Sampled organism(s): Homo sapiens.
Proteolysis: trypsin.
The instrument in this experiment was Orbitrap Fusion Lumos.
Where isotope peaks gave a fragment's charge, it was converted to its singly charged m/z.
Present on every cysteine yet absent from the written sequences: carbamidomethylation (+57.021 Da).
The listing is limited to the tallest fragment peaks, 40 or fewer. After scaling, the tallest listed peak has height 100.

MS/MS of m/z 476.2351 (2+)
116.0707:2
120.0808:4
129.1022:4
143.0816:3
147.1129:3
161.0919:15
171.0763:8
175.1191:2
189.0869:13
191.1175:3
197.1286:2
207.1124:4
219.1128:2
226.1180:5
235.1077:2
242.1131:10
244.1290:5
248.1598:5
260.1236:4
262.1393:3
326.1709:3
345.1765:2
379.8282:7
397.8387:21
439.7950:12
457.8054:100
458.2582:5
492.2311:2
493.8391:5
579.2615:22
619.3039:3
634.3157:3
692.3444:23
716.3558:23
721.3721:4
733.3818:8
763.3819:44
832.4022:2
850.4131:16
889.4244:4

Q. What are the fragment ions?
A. 147.1129 is y1 +K; 248.1598 is y2 +T; 492.2311 is y4 +DE; 579.2615 is y5 +S; 692.3444 is y6 +L; 763.3819 is y7 +A; 850.4131 is y8 +S; 189.0869 is b2 +TS; 260.1236 is b3 +A; 129.1022 is y1-H2O; 832.4022 is y8-H2O; 171.0763 is b2-H2O; 242.1131 is b3-H2O; 161.0919 is a2

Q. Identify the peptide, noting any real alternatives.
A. TSALSDETK
How sure: 99%

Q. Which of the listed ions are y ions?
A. y1, y2, y4, y5, y6, y7 and y8.

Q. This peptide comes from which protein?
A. DNA-dependent protein kinase catalytic subunit (PRKDC, P78527), residues 802 to 810.

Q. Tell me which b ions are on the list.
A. b2 and b3.